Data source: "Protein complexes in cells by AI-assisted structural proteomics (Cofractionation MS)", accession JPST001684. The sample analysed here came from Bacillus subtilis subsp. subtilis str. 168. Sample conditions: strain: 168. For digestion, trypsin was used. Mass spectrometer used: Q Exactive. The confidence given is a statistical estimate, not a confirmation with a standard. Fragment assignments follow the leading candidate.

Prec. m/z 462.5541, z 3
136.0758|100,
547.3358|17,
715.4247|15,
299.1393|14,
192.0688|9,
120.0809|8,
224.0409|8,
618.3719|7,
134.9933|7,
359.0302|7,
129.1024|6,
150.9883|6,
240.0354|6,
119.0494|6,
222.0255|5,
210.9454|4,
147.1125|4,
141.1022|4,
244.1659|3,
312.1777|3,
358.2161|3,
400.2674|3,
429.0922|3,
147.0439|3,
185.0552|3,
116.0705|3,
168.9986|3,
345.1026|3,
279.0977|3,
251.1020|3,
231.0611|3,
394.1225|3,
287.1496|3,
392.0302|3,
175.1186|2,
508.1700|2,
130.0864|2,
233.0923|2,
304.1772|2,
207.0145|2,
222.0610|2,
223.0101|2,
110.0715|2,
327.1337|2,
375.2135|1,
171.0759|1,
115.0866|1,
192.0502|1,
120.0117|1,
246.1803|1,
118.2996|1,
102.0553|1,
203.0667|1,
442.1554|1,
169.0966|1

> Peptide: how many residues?
Residues: 11.

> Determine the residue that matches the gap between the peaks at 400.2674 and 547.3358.
A difference of 147.0684 is observed; it matches phenylalanine (F), residue mass 147.0684.

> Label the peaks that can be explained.
immonium F (120.0809), y1-H2O+ (129.1024), y1-NH3+ (130.0864), immonium Y (136.0758), internal PA-CO (141.1022), y1+ (147.1125), internal PA (169.0966), internal DD-CO (203.0667), internal DD (231.0611), y2+ (244.1659), internal YD-CO (251.1020), internal YD (279.0977), a2+ (299.1393), internal FR (304.1772), b2+ (327.1337), internal DDN (345.1026), y6++ (358.2161), internal AFR (375.2135), internal YDD (394.1225), y3+ (400.2674), b3+ (442.1554), internal YDDN (508.1700), y4+ (547.3358), y5+ (618.3719), y6+ (715.4247)

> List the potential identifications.
YYDDNPAFRPK (secure, 99%)